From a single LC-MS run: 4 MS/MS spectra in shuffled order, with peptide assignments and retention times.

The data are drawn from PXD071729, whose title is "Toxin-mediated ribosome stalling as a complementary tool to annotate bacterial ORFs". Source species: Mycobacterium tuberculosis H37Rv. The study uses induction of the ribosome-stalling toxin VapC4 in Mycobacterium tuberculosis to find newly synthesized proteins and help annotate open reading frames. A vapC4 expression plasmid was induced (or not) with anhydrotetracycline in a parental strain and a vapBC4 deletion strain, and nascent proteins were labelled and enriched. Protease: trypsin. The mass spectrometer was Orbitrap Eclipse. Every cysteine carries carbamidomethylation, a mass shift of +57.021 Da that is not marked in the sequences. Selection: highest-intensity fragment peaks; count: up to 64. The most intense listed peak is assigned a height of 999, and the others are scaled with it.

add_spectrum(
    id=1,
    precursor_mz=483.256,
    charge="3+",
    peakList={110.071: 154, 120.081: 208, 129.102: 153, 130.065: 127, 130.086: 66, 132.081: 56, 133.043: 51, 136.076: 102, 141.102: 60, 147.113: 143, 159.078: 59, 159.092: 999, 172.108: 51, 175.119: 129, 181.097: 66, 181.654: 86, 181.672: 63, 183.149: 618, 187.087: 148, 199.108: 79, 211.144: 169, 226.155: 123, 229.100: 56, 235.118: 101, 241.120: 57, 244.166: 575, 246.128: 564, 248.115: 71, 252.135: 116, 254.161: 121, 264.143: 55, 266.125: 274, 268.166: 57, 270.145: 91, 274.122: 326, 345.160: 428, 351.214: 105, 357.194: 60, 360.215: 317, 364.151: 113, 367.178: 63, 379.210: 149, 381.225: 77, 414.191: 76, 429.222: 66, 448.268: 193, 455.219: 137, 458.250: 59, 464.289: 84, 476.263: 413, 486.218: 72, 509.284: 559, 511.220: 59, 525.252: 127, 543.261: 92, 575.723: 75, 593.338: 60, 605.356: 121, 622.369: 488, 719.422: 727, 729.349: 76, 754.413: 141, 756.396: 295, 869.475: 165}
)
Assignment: CIAPTWPLGAHPK - 99%
Ion assignments: 110.071 -> imm(H); 129.102 -> y1-H2O; 130.086 -> y1-NH3; 133.043 -> a1; 147.113 -> y1; 159.092 -> imm(W); 181.097 -> int PT-H2O; 183.149 -> int PL-CO; 199.108 -> int PT; 211.144 -> int PL; 226.155 -> y2-H2O; 235.118 -> int HP; 244.166 -> y2; 246.128 -> a2; 252.135 -> int APT-H2O; 266.125 -> int GAH; 268.166 -> int PLG; 270.145 -> int APT; 274.122 -> b2; 345.160 -> b3; 360.215 -> y7++; 379.210 -> int LGAH; 381.225 -> y3; 476.263 -> int PLGAH; 509.284 -> y5; 525.252 -> b5-H2O; 543.261 -> b5; 622.369 -> y6; 719.422 -> y7
Recorded at 76.8 min

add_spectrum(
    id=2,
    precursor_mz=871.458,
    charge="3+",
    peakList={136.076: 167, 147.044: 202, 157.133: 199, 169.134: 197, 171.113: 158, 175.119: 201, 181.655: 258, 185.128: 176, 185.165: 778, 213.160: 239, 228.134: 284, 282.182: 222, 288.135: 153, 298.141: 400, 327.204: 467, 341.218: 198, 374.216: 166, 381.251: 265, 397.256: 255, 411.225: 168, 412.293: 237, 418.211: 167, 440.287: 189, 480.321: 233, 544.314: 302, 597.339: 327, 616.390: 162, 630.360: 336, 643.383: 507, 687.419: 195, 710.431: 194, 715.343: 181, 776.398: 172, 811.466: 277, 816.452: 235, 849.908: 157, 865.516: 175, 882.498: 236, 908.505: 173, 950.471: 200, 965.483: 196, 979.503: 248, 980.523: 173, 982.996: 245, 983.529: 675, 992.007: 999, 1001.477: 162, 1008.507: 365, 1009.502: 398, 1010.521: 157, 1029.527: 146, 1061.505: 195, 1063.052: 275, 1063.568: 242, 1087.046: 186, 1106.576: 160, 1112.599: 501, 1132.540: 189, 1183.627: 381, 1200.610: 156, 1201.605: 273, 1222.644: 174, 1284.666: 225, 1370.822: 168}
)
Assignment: VIGGLW[Trp->Kynurenin]PAELSSNTAETATLAEHLK - 90%
Ion assignments: 185.165 -> a2; 213.160 -> b2; 228.134 -> int IGG; 298.141 -> int PAE; 327.204 -> b4; 341.218 -> int IGGL; 397.256 -> y3; 411.225 -> int PAEL; 412.293 -> a5; 418.211 -> int GGLW[Trp->Kynurenin]; 440.287 -> b5; 597.339 -> y5; 630.360 -> b6; 710.431 -> y6; 811.466 -> y7; 882.498 -> y8; 982.996 -> y19-H2O++; 992.007 -> y19++; 1087.046 -> y20++; 1112.599 -> y10; 1183.627 -> y11; 1200.610 -> y23++; 1284.666 -> y12
Recorded at 102.2 min

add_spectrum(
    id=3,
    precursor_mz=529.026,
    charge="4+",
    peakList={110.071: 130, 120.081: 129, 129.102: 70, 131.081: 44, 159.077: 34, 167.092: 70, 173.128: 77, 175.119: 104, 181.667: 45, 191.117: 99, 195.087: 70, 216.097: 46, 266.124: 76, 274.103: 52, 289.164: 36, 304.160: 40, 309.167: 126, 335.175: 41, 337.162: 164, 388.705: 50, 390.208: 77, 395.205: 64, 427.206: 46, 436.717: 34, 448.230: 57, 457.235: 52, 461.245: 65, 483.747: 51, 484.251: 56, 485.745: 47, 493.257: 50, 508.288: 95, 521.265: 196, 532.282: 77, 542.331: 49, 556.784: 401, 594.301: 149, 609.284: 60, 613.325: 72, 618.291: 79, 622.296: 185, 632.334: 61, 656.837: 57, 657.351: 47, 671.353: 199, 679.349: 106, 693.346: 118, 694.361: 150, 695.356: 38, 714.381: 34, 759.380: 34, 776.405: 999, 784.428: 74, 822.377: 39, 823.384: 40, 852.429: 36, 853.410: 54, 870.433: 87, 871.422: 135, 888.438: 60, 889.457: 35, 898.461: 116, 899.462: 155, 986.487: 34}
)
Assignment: SKLNVN[Deamidated]GSSLAAGHPFAATGGR - 95%
Ion assignments: 110.071 -> imm(H); 120.081 -> imm(F); 131.081 -> int TG-CO; 159.077 -> int TG; 167.092 -> int GH-CO; 175.119 -> y1; 195.087 -> int GH; 216.097 -> int TGG; 266.124 -> int AGH; 289.164 -> y3; 337.162 -> int AAGH; 388.705 -> y8++; 390.208 -> y4; 448.230 -> y9-H2O++; 457.235 -> y9++; 461.245 -> y5; 485.745 -> y10++; 521.265 -> y11++; 532.282 -> y6; 542.331 -> b5; 556.784 -> y12++; 613.325 -> y13++; 656.837 -> y14++; 657.351 -> b6; 679.349 -> y7; 714.381 -> b7; 759.380 -> y8-NH3; 776.405 -> y8; 870.433 -> b9-H2O; 871.422 -> b9-NH3; 888.438 -> b9
Recorded at 64.8 min

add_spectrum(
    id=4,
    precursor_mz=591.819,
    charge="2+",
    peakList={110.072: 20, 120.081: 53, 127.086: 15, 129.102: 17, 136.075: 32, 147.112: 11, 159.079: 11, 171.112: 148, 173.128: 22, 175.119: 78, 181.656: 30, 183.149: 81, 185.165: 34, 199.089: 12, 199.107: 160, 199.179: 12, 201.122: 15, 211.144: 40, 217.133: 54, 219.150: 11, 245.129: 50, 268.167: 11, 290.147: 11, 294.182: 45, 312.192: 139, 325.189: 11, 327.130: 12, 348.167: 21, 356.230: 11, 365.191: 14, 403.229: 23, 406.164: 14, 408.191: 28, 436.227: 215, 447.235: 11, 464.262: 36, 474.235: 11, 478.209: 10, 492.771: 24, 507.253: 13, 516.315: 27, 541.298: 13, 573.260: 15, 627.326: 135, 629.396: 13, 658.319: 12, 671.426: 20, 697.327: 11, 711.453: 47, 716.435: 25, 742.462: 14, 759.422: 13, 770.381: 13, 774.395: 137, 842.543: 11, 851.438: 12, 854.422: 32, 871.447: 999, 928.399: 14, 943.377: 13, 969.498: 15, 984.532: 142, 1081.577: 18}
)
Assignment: TPLPFYVW[Trp->Kynurenin]R - 90%
Ion assignments: 120.081 -> imm(F); 136.075 -> imm(Y); 171.112 -> a2; 175.119 -> y1; 183.149 -> int PL-CO; 199.107 -> b2; 211.144 -> int PL; 217.133 -> int PF-CO; 245.129 -> int PF; 294.182 -> b3-H2O; 312.192 -> b3; 348.167 -> y2-NH3; 365.191 -> y2; 408.191 -> int PFY; 436.227 -> y6++; 447.235 -> y3-NH3; 464.262 -> y3; 492.771 -> y7++; 541.298 -> y8++; 627.326 -> y4; 774.395 -> y5; 854.422 -> y6-NH3; 871.447 -> y6; 984.532 -> y7; 1081.577 -> y8
Recorded at 100.3 min